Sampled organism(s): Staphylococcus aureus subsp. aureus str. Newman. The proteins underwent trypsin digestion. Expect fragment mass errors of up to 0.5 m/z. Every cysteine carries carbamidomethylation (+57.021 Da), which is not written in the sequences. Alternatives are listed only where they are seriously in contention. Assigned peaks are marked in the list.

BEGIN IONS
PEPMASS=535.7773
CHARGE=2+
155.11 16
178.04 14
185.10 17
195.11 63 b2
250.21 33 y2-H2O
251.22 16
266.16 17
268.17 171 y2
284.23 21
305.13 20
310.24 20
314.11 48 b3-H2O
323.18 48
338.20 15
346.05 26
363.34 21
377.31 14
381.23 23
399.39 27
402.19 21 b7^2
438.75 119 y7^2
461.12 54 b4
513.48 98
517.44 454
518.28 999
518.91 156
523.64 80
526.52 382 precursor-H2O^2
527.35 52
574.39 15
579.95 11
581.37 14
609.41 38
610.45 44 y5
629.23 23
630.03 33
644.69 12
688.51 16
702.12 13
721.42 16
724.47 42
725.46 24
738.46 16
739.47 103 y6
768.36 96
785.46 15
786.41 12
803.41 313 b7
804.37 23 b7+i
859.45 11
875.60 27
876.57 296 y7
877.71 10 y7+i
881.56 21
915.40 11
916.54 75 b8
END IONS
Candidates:
1. GHHEINDIK[+8.0142] | 0.99
PTMs: a heavy SILAC label on K9
Formula: C39[13C]6H71N13[15N]2O15
Calculated mass: 1069.5396 Da
Precursor error: +0.4 ppm
Share of listed intensity explained: 40%
Cleavages seen: 5 of 8
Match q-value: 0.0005
Protein's organism: Staphylococcus aureus
Residues the ladder does not order: G1-H2, I5-D7